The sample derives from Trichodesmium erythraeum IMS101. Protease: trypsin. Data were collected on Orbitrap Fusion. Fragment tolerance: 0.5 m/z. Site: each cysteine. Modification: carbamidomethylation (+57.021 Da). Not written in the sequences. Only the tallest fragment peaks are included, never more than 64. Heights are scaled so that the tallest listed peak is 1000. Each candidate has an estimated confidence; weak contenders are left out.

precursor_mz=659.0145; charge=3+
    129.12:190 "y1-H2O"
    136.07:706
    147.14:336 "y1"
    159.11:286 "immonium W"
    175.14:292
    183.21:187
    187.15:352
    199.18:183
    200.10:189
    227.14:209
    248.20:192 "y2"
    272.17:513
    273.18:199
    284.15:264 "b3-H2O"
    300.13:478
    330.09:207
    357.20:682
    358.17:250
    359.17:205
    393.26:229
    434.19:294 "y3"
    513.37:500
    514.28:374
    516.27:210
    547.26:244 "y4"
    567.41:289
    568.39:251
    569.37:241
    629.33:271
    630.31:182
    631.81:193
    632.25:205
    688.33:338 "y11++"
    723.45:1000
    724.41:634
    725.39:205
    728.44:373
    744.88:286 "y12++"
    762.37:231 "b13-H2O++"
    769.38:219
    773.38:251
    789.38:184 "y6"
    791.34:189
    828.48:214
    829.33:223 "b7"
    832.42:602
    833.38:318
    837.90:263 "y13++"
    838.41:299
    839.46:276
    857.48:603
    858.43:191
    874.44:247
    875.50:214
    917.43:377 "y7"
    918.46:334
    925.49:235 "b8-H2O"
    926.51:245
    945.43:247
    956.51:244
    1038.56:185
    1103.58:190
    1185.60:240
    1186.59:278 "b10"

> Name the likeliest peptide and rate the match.
1) STIWLIDNDKNQLWTK | confident

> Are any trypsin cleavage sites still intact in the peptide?
1, after K10.

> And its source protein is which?
Adenylate/guanylate cyclase (Tery_0647, Q118I7), residues 328 to 343.

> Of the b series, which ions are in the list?
b7 and b10.